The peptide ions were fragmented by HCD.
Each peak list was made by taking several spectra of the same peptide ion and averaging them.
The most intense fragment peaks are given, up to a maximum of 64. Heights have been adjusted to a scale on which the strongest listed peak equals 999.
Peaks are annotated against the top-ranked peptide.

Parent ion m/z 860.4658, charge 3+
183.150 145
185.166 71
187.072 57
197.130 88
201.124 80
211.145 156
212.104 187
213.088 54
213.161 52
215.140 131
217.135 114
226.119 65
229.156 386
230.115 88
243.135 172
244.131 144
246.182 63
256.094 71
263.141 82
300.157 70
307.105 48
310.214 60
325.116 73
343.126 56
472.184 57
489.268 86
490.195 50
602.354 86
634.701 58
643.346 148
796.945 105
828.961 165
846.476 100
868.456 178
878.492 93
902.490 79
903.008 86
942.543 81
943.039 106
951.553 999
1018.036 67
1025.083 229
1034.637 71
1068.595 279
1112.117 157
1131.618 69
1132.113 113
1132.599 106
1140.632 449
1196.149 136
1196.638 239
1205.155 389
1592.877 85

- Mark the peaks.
  246.182 y2+ +VK; 489.268 y4+ +NE; 602.354 y5+ +L; 868.456 y7+ +HE; 1592.877 y14+; 796.945 y14++; 846.476 y15++ +V; 903.008 y16++ +L; 951.553 y17++ +P; 1025.083 y18++ +F; 1068.595 y19++ +S; 1112.117 y20++ +S; 1140.632 y21++ +G; 1205.155 y22++ +E; 300.157 b3+ +AVE; 229.156 y2-NH3+; 942.543 y17-H2O++; 943.039 y17-NH3++; 1131.618 y21-H2O++; 1132.113 y21-NH3++; 1196.149 y22-H2O++; 183.150 internal PL-CO; 185.166 internal LV-CO; 187.072 internal EG; 211.145 internal PL; 213.161 internal LV; 215.140 internal EL-CO; 243.135 internal EL; 310.214 internal PLV; 1132.599 y21-NH3++ iso1; 1196.638 y22-H2O++ iso1

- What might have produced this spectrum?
  1) AVEGSSFPLVALLVRGDHELNEVK, almost certain, 99%

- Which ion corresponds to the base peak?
  m/z 951.553 is identified as y17++, representing the last 17 residues (PLVALLVRGDHELNEVK), charge 2+.

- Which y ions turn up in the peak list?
  y2, y4, y5, y7, y14, y15, y16, y17, y18, y19, y20, y21 and y22.